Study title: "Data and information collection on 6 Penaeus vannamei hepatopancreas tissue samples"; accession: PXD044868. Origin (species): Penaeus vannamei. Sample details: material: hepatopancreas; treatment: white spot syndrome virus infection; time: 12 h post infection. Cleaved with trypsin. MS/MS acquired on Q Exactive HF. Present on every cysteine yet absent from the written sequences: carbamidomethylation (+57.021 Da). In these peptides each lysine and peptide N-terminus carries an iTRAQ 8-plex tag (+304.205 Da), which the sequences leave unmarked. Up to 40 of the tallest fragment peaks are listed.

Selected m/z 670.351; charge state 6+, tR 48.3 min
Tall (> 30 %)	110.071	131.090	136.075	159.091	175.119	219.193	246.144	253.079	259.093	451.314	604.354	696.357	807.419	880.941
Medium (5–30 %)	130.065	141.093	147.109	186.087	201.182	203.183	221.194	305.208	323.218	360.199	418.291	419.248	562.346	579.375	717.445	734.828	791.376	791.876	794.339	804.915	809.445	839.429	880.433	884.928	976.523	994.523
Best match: AIDIPAQGHAASGDCIVSGWGALTEGGSSPSALQK
P(correct): 0.60
Observed mass: 4016.062 Da
Fragment assignments: 451.314: y1, 579.375: y2, 604.354: b3, 717.445: b4, 804.915: b14^2, 884.928: b15^2, 562.346: y2-NH3, 110.071: imm(H), 159.091: imm(W)